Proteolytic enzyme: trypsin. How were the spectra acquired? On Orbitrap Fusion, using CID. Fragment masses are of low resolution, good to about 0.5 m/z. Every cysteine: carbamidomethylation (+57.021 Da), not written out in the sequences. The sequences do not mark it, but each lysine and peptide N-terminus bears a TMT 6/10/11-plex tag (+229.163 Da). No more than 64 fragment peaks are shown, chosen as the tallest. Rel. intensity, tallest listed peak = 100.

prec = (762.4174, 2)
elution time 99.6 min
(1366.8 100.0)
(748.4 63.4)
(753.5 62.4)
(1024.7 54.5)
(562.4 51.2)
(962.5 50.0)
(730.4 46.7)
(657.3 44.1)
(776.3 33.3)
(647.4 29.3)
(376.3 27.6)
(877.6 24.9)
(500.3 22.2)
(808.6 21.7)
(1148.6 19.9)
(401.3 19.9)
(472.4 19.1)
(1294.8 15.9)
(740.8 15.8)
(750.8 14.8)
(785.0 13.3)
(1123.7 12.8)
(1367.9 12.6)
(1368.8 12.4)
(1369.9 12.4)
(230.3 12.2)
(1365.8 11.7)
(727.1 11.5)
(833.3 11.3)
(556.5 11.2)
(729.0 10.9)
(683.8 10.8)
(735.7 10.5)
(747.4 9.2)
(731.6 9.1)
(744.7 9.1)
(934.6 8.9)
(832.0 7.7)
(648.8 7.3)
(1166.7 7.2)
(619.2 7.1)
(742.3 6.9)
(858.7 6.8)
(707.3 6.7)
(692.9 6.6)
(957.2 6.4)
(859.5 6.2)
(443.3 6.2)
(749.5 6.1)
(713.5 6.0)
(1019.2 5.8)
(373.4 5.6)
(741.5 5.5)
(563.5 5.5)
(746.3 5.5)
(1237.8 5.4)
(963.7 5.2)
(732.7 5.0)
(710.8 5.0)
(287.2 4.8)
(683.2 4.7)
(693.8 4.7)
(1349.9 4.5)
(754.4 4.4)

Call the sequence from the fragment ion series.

Precursor record: m/z 762.4174 | charge 2+ | neutral mass 1522.820 Da.

From a start of water plus a proton (19.018), the y ions read from the C-terminal end:
y1 376.3: +357.3 = K(+229.16)
y2 562.4: +186.1 = W
y(n) 748.4: +186.0 = maybe W, or A + D, or E + G, or S + V; order not shown
y(n) 877.6: +129.2 = E
y(n) 1024.7: +147.1 = F
y(n) 1123.7: +99.0 = V
y(n) 1237.8: +114.1 = N
How far from the last y ion to MH+? 286.0 = G with the terminal +229.16

b fragments, read from the N-terminus, starting with one proton (1.007):
b1 287.2: +286.2 = G with the terminal +229.16
b2 401.3: +114.1 = N
b3 500.3: +99.0 = V
b4 647.4: +147.1 = F
b5 776.3: +128.9 = E
b6 833.3: +57.0 = G
b7 962.5: +129.2 = E
b8 1148.6: +186.1 = W
Mass difference, last b ion to MH+ minus H2O: 357.2 = K(+229.16)

The spectrum matches GNVFEGEWK, whose calculated mass is 1522.819 Da.

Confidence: 99%
Peak assignments:
287.2,b1
373.4,a2
376.3,y1
401.3,b2
472.4,a3
500.3,b3
562.4,y2
563.5,y2 isotope
647.4,b4
748.4,y4
749.5,y4 isotope
753.5,parent-H2O²⁺
776.3,b5
833.3,b6
877.6,y5
934.6,a7
962.5,b7
963.7,b7 isotope
1024.7,y6
1123.7,y7
1148.6,b8
1237.8,y8